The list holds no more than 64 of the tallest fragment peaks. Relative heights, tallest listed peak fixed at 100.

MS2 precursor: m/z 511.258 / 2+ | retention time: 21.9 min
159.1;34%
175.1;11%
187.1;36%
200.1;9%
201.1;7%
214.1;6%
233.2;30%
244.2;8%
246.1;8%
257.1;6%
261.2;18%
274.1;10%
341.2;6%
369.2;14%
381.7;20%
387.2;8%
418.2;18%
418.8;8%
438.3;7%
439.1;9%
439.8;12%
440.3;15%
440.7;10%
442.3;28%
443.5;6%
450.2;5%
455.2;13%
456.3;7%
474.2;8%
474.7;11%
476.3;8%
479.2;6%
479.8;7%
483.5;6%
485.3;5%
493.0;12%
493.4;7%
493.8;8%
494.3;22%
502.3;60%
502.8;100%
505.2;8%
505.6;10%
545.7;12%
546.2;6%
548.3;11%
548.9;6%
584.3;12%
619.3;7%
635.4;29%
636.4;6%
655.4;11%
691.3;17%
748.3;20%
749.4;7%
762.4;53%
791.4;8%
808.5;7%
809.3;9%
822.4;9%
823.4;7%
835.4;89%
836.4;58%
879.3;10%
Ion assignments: y5 (548.3); y6 +S (635.4); y7 +I (748.3); y8 +S (835.4); y8(2+) (418.2); b2 +SV (187.1); b3 +S (274.1); b4 +I (387.2); b5 +S (474.2); b3-17 (257.1); b4-18 (369.2); a2 (159.1); a3 (246.1); parent-18(2+) (502.3); y6 13C (636.4); y7 13C (749.4); y8 13C (836.4)
Assignment: SVSISNDATK [fairly high]
Modified residues: none | Chemical formula: C41H72N12O18 | Protein match: Protein LST8 homolog (AB1Y20_018889, A0AB34JSX3) | Position in protein: 497-506

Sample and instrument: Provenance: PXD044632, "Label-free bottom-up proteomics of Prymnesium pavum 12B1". Biological source: Prymnesium parvum. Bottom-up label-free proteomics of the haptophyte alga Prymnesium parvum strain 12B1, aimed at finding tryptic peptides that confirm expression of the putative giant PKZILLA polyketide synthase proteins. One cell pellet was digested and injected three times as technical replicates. Recorded for this sample: strain: 12B1; material: lyophilized cell pellet; extract: tryptic peptides (urea/SDS lysate). Digestion: trypsin. Spectra from Orbitrap Fusion, fragmentation method CID. Expect fragment mass errors of up to 0.5 m/z.